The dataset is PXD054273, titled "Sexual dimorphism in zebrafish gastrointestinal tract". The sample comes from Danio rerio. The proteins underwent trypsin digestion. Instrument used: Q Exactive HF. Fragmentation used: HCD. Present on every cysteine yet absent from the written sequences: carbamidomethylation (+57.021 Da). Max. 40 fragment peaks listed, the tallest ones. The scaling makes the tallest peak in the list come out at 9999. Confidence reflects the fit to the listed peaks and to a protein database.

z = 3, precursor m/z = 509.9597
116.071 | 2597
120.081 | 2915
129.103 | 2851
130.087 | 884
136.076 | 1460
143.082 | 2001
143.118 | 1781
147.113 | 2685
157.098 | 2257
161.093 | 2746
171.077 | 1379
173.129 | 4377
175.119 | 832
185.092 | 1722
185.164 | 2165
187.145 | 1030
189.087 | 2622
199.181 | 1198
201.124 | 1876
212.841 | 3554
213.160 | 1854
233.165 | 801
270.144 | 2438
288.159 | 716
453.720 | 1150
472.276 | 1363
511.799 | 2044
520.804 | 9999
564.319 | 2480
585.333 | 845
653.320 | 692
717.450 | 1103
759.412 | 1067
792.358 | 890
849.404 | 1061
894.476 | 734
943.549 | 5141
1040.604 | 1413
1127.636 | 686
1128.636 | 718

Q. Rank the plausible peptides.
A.
- STVLSPPETLDKLK (0.99)

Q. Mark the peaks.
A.
129.103  y1-H2O
130.087  y1-NH3
147.113  y1
157.098  internal-SP-CO
161.093  a2
171.077  b2-H2O
173.129  internal-TV-CO
185.092  internal-SP
185.164  internal-VL-CO
189.087  b2
201.124  internal-TV
213.160  internal-VL
270.144  b3-H2O
288.159  b3
472.276  y8++
511.799  y9-H2O++
520.804  y9++
564.319  y10++
585.333  b6
653.320  internal-PPETLD
717.450  y6
943.549  y8
1040.604  y9
1127.636  y10
1128.636  y10 iso1

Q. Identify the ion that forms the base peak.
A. The ion observed at m/z 520.804 is y9++. It represents the last 9 residues (PPETLDKLK), charge 2+.

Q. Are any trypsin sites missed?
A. The chain stayed uncut after K12, which makes 1.

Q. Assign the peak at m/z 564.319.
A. m/z 564.319, ion y10++, the last 10 residues (SPPETLDKLK), charge 2+.